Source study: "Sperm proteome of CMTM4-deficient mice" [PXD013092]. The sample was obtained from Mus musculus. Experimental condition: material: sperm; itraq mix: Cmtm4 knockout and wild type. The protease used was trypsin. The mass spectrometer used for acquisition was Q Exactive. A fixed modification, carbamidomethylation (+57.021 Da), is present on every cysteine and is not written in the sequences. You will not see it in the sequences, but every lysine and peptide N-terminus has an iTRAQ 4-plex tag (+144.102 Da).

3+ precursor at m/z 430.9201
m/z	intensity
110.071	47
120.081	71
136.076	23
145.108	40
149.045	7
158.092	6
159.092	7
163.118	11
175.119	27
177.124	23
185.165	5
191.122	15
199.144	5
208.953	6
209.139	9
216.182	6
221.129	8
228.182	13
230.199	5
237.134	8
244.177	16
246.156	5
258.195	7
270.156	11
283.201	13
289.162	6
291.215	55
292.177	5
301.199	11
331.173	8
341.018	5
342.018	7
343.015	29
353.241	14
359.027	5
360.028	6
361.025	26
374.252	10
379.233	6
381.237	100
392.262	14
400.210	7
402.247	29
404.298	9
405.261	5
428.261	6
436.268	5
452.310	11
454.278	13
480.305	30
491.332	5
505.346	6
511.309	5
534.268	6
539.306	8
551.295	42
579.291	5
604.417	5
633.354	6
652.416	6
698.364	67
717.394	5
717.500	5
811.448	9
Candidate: VHVIFN[-17.0265]YK
Conf.: 0.75
Lower-ranked matches: something unlisted, 0.25
Precursor neutral mass: 1289.738 Da
What each peak is:
  291.22 y1 +K
  454.28 y2 +Y
  551.30 y3 +N[-17.0265]
  698.36 y4 +F
  811.45 y5 +I
  244.18 b1 +V
  381.24 b2 +H
  191.12 b2++
  480.31 b3 +V
  436.27 y2-H2O
  534.27 y3-NH3
  216.18 a1
  353.24 a2
  452.31 a3
  209.14 int(HV-CO)
  237.13 int(HV)
  110.07 immonium H
  120.08 immonium F
  136.08 immonium Y
  145.11 intact tag